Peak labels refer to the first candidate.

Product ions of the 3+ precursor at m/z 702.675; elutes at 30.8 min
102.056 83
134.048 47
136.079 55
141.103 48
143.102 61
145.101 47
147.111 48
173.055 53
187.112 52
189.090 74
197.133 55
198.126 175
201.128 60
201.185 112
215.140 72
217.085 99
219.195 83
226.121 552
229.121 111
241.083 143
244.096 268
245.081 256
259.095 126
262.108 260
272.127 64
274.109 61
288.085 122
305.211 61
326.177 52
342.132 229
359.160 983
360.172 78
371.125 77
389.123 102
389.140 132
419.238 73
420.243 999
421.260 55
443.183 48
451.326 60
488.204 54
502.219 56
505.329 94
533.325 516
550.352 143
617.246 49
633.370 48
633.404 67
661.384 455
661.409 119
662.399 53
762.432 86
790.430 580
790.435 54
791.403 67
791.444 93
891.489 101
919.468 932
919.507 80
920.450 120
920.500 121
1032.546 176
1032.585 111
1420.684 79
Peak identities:
134.048	y1 +D
262.108	y2 +Q
359.160	y3 +P
420.243	b1 +(+304.21)-D
533.325	b2 +L
661.384	b3 +Q
790.430	b4 +E
919.468	b5 +E
1032.546	b6 +I
1420.684	b10
244.096	y2-H2O
245.081	y2-NH3
342.132	y3-NH3
505.329	a2
633.404	a3
762.432	a4
173.055	int. DG
189.090	int. TD-CO
198.126	int. PQ-CO
215.140	int. IT
217.085	int. TD
226.121	int. PQ
229.121	int. VE
241.083	int. EE-H2O
259.095	int. EE
272.127	int. GDV
288.085	int. DGD
102.056	immonium E
Best hit: (+304.21)-DLQEEITDGDVEVPQD (0.99)
PTMs: an iTRAQ 8-plex tag on the N-terminus; Formula: C81[13C]7H140N21[15N]O37; Calculated monoisotopic mass: 2104.9955 Da; Explained intensity: 74%; Cleavages seen: 10 of 15; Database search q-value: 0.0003; Protein match: 60S ribosomal protein L12 (Ahy_A03g016877, A0A445E4L8); Protein positions: 151-166; Order taken from the database: T7-D10, V11-V13

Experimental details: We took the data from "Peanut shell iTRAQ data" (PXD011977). organism=Arachis hypogaea. Sample details: run type: fraction series; material: shell; extract: high-pH reversed-phase peptide fraction; itraq channels: mixed treatment conditions. Protease used: trypsin. The peptides were measured on TripleTOF 5600.